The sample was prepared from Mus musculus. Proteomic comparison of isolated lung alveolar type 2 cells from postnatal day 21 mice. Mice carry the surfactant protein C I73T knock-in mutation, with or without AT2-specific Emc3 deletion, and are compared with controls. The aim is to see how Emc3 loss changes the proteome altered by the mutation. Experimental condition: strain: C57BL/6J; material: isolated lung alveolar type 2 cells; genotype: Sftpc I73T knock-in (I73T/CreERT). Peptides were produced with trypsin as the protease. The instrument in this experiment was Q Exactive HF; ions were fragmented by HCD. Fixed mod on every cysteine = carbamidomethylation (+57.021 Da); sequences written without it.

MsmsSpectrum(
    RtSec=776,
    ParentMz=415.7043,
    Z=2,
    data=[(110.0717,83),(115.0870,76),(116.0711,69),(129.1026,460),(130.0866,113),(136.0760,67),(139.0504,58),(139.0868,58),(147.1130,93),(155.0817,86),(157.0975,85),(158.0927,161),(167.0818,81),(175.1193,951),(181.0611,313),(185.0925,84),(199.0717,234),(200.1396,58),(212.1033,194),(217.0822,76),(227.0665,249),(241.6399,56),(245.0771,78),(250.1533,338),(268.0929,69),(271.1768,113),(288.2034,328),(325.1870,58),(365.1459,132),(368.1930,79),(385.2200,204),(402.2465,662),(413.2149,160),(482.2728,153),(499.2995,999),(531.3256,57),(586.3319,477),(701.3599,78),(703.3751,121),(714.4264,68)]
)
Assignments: 175.1193 is y1; 288.2034 is y2; 402.2465 is y3; 499.2995 is y4; 250.1533 is y4^2; 586.3319 is y5; 701.3599 is y6; 245.0771 is b2; 158.0927 is y1-NH3; 271.1768 is y2-NH3; 385.2200 is y3-NH3; 482.2728 is y4-NH3; 241.6399 is y4-NH3^2; 227.0665 is b2-H2O; 217.0822 is a2; 157.0975 is SP-CO internal; 167.0818 is SP-H2O internal; 185.0925 is SP internal; 212.1033 is PN internal; 325.1870 is PNL internal
Assignment: EDSPNLR (high, 99%)
Modifications: none
Formula: C33H55N11O14
Calculated monoisotopic mass: 829.3930 Da
Explained intensity: 69%
Bond coverage: 6 of 6
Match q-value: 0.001
Measured neutral mass: 829.394 Da
Order not fixed by the main ion series: none